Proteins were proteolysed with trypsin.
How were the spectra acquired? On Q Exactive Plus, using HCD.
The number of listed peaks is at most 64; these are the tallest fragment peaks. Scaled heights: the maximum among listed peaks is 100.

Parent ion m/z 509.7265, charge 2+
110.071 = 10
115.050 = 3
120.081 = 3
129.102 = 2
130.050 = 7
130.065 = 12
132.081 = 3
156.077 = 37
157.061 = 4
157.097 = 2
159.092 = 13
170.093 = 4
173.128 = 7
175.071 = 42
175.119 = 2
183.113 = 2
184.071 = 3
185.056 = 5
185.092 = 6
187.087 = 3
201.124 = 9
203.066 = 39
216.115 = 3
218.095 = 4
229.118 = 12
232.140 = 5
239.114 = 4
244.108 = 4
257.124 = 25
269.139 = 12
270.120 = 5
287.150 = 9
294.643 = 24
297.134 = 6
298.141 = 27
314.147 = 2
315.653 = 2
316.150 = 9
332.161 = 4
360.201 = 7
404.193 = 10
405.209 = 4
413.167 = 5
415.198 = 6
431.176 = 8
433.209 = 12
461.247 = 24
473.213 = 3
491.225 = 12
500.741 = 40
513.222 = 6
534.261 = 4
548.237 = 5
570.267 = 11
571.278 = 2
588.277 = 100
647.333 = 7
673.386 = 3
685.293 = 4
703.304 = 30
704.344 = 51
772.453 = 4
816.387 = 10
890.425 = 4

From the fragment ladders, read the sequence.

The neutral mass calculated from the precursor m/z 509.7265 and charge 2+ is 1017.438 Da.

y series, C-terminal residue first, counted from water plus a proton (19.018):
y1 156.077: +137.059 = H
y2 257.124: +101.047 = T
y3 404.193: +147.069 = F
y4 491.225: +87.032 = S
y5 588.277: +97.052 = P
y6 703.304: +115.027 = D
y7 816.387: +113.083 = L/I
Taking the last y ion from MH+ leaves 202.06 = a gap that could be A + M, or D + S

b ions: N-terminus first, starting mass one proton (1.007):
b2 203.066: +202.059 = a gap that could be A + M, or D + S
b3 316.150: +113.084 = L/I
b4 431.176: +115.026 = D

Together the steps give (202.059 Da)LDPSFTH, with each open stretch written as its mass. Read L as L or I.

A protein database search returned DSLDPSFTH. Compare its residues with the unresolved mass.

DS accounts for the 202.059 gap (calc. 202.059).
Its calculated mass is 1017.440 Da, and the precursor gives 1017.438.

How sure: 99%
Assigned peaks:
mz,ion
110.071,immonium H
120.081,immonium F
156.077,y1
157.097,int. PS-CO
173.128,int. SL-CO
175.071,a2
183.113,int. SL-H2O
185.056,b2-H2O
185.092,int. PS
201.124,int. SL
203.066,b2
229.118,int. LD
239.114,y2-H2O
257.124,y2
294.643,y5 2+
298.141,b3-H2O
316.150,b3
332.161,int. PSF
404.193,y3
413.167,b4-H2O
431.176,b4
433.209,int. PSFT
473.213,y4-H2O
491.225,y4
570.267,y5-H2O
588.277,y5
685.293,y6-H2O
703.304,y6
816.387,y7